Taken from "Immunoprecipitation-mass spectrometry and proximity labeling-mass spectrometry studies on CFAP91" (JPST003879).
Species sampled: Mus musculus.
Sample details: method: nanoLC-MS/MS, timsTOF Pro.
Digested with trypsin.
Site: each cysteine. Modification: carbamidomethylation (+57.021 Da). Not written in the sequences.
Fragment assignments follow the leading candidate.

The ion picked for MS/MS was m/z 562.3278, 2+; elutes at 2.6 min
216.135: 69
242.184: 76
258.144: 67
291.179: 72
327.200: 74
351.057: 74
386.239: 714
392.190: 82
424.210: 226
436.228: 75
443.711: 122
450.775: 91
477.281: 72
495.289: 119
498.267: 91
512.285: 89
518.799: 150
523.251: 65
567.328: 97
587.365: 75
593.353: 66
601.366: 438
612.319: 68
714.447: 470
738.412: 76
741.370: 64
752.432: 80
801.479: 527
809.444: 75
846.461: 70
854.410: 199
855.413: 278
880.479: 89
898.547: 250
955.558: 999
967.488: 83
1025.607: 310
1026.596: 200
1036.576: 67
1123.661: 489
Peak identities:
386.239  y(4)
601.366  y(6) +SK
714.447  y(7) +I
801.479  y(8) +S
898.547  y(9) +P
955.558  y(10) +G
1026.596  y(11) +A
738.412  b(8)
392.190  b(5)-H2O
216.135  int(SK)
Best match: PAGPSISKPAAK
Confidence: firm
Could also be: none found
PTMs: none
Theoretical neutral mass: 1122.6397 Da
Explained intensity: 52%
Backbone bonds with an ion: 7 of 11
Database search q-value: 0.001
Protein's organism: Mus musculus
Observed mass: 1122.641 Da
Residues whose order the peaks leave open: S7-K8, P9-K12